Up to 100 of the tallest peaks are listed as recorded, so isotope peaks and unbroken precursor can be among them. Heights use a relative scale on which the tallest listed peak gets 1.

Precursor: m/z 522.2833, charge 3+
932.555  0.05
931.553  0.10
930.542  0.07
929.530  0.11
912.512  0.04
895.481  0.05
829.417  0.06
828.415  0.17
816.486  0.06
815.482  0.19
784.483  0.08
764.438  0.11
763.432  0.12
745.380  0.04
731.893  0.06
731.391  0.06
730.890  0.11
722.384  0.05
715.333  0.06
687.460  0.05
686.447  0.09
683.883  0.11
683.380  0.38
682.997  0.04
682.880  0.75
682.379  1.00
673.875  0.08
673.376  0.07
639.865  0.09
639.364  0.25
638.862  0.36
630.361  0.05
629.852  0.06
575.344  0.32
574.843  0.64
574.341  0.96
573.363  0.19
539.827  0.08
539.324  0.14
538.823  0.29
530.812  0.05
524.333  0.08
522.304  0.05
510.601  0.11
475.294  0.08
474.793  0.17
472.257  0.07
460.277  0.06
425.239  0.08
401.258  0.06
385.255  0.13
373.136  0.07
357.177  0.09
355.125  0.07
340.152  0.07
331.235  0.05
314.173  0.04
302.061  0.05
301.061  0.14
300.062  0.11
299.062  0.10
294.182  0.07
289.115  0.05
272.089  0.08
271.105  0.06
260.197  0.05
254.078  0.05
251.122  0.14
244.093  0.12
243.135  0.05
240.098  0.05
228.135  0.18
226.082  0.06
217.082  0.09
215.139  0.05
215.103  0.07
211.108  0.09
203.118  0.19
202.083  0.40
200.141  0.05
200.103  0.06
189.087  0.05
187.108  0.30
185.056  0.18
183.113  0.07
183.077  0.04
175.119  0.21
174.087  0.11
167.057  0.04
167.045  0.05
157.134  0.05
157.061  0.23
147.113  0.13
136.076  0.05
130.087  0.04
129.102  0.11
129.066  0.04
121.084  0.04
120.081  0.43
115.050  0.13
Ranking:
- SNSEAQFFLRPLR (99%)
Elemental formula: C70H109N21O20
Precursor error: +7.8 ppm
Intensity explained: 61%
Backbone bonds with an ion: 8 of 12
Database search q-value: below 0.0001
Protein: Contactin-associated protein 1 (Cntnap1, O54991)
Position in protein: 766-778
Observed mass: 1563.828 Da
Assigned peaks: y11++ at 682.379 | y9++ at 574.341 | y11++ isotope at 682.880 | y9++ isotope at 574.843 | F immonium at 120.081 | b2+ at 202.083 | y11++ 2nd isotope at 683.380 | y10++ at 638.862 | y9++ 2nd isotope at 575.344 | y8++ at 538.823 | y10++ isotope at 639.364 | y1+ at 175.119 | b2-NH3+ at 185.056 | y7++ at 474.793 | y8++ isotope at 539.324 | y3+ at 385.255 | y12-NH3++ at 730.890 | y11++ 3rd isotope at 683.883 | a2+ at 174.087 | y7-NH3+ at 931.553 | y10++ 2nd isotope at 639.865 | internal SE at 217.082 | b3-NH3+ at 272.089 | y6-NH3+ at 784.483 | y11-H2O++ isotope at 673.875 | y7++ isotope at 475.294 | y8++ 2nd isotope at 539.827 | y4-NH3+ at 524.333 | y11-H2O++ at 673.376 | y10-H2O++ at 629.852 | y12-NH3++ isotope at 731.391 | y12-NH3++ 2nd isotope at 731.893 | b3-H2O+ at 271.105 | internal AQ at 200.103 | y6++ at 401.258 | y7-NH3+ isotope at 932.555 | b3+ at 289.115 | internal SE-CO at 189.087 | F immonium isotope at 121.084

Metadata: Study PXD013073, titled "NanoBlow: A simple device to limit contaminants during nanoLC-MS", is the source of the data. Organism(s): Mus musculus. The study tests a simple gas-curtain device (NanoBlow) that keeps contaminant ions out of the mass spectrometer inlet during nanoLC-MS. A mouse brain tryptic digest was injected repeatedly at two peptide loads to follow contaminant build-up and peptide identifications over many injections. Whole mouse brain lysed in SDC, reduced/alkylated, trypsin digested, HLB-SPE cleanup; Easy-nLC 1000 with 7 cm C18-AQ column, 12 or 120 min gradients, Q Exactive positive mode, top-15 DDA HCD. Cleavage enzyme: trypsin. The peptide ions were fragmented by HCD; the mass spectrometer was Q Exactive.